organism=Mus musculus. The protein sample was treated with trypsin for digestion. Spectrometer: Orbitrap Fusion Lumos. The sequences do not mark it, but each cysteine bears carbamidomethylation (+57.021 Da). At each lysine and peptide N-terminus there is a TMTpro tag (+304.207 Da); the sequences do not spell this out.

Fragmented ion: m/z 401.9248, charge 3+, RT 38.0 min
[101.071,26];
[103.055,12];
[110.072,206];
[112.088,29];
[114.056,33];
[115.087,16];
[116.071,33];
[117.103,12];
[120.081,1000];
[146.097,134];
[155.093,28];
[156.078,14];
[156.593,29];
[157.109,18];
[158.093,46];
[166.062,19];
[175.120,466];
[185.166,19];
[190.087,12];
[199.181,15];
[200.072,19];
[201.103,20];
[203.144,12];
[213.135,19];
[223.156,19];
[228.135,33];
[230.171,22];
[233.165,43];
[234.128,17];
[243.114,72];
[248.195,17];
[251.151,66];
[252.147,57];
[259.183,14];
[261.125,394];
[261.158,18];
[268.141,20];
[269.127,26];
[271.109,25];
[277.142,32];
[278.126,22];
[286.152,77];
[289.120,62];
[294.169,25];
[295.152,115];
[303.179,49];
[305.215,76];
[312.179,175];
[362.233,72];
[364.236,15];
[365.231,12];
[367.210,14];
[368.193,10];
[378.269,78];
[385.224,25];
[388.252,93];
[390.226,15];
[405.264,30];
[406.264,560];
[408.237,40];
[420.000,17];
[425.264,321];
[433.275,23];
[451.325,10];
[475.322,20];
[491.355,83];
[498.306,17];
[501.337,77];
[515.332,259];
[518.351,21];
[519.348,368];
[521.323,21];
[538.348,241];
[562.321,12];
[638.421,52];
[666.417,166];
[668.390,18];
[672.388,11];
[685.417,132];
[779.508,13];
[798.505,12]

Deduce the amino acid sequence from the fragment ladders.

The precursor, m/z 401.9248 with charge state 3+, has neutral mass 1202.753 Da.

y ions read from the C-terminal end; the starting point is water plus a proton (19.018):
y1 175.120: +156.102 = R
y2 312.179: +137.059 = H
y3 425.264: +113.085 = L/I
y4 538.348: +113.084 = L/I
y5 685.417: +147.069 = F
y6 798.505: +113.088 = L/I
The gap from the last y ion to the whole peptide (MH+) is 405.25, which corresponds to T with the terminal +304.21

The b ions, taken from the N-terminus, build up from a proton (1.007):
b1 406.264: +405.257 = T with the terminal +304.21
b2 519.348: +113.084 = L/I
b3 666.417: +147.069 = F
b4 779.508: +113.091 = L/I
Gap from the last b ion to MH+ - H2O: 406.24 = a gap of unknown composition

The peptide in the match is TIFLLHR, at 1202.746 Da by calculation. The masses do not tell L from I, so that choice is not read from the ladders.

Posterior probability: 0.99
Labelled peaks:
m/z 120.081: Imm-F
m/z 406.264: b1
m/z 175.120: y1
m/z 519.348: b2
m/z 425.264: y3
m/z 515.332: b6++
m/z 538.348: y4
m/z 110.072: Imm-H
m/z 312.179: y2
m/z 666.417: b3
m/z 685.417: y5
m/z 295.152: y2-NH3
m/z 491.355: a2
m/z 378.269: a1
m/z 501.337: b2-H2O
m/z 305.215: intact tag
m/z 251.151: internal LH
m/z 638.421: a3
m/z 158.093: y1-NH3
m/z 408.237: y3-NH3
m/z 156.593: y2++
m/z 112.088: Imm-R-NH3
m/z 294.169: y2-H2O
m/z 521.323: y4-NH3
m/z 213.135: y3++
m/z 223.156: internal LH-CO
m/z 157.109: y1-H2O
m/z 668.390: y5-NH3
m/z 364.236: internal LLH
m/z 779.508: b4
m/z 798.505: y6